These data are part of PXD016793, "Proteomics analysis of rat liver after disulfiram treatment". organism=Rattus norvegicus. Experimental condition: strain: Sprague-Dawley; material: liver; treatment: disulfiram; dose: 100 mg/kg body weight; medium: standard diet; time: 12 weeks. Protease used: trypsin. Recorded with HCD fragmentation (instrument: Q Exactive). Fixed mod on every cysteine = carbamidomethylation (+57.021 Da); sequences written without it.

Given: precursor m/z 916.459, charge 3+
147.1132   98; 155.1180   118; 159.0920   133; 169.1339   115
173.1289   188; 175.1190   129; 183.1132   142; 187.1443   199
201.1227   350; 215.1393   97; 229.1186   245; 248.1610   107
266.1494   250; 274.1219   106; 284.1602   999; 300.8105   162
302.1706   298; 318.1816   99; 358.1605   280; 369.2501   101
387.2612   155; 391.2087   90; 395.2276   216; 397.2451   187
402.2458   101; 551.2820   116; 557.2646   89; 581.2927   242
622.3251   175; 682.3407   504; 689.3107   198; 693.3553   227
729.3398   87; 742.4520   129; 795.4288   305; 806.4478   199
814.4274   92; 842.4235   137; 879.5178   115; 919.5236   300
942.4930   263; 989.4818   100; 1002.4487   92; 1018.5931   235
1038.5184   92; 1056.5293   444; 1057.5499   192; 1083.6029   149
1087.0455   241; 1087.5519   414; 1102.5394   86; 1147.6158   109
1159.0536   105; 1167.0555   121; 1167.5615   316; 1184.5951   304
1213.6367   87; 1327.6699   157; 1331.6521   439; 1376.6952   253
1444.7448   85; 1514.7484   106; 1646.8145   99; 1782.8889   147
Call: LSTICPGHVHSNIFQNFITGEFTK
Confidence: near certain
Mods: only the fixed ones
Molecular formula: C124H187N33O36S
Calculated monoisotopic mass: 2746.3537 Da
Share of listed intensity explained: 57%
Protein match: Dehydrogenase/reductase SDR family member 7-like (LOC120093108, M0R4N4)
Taxon: Rattus norvegicus
Measured neutral mass: 2746.355 Da
Peak labels:
147.1132   98 (y1); 155.1180   118 (unknown); 159.0920   133 (unknown); 169.1339   115 (unknown)
173.1289   188 (a2); 175.1190   129 (unknown); 183.1132   142 (b2-H2O); 187.1443   199 (internal TI-CO)
201.1227   350 (b2); 215.1393   97 (internal TI); 229.1186   245 (unknown); 248.1610   107 (y2)
266.1494   250 (unknown); 274.1219   106 (internal IC); 284.1602   999 (b3-H2O); 300.8105   162 (unknown)
302.1706   298 (b3); 318.1816   99 (unknown); 358.1605   280 (unknown); 369.2501   101 (unknown)
387.2612   155 (unknown); 391.2087   90 (internal PGHV); 395.2276   216 (y3); 397.2451   187 (b4-H2O)
402.2458   101 (unknown); 551.2820   116 (unknown); 557.2646   89 (b5-H2O); 581.2927   242 (y5)
622.3251   175 (unknown); 682.3407   504 (y6); 689.3107   198 (unknown); 693.3553   227 (unknown)
729.3398   87 (unknown); 742.4520   129 (unknown); 795.4288   305 (y7); 806.4478   199 (unknown)
814.4274   92 (unknown); 842.4235   137 (unknown); 879.5178   115 (unknown); 919.5236   300 (unknown)
942.4930   263 (y8); 989.4818   100 (unknown); 1002.4487   92 (unknown); 1018.5931   235 (unknown)
1038.5184   92 (y18++); 1056.5293   444 (y9); 1057.5499   192 (unknown); 1083.6029   149 (unknown)
1087.0455   241 (y19++); 1087.5519   414 (y19++ isotope); 1102.5394   86 (b10); 1147.6158   109 (unknown)
1159.0536   105 (unknown); 1167.0555   121 (y20++); 1167.5615   316 (y10-NH3); 1184.5951   304 (y10)
1213.6367   87 (unknown); 1327.6699   157 (unknown); 1331.6521   439 (y11); 1376.6952   253 (unknown)
1444.7448   85 (y12); 1514.7484   106 (unknown); 1646.8145   99 (unknown); 1782.8889   147 (y15)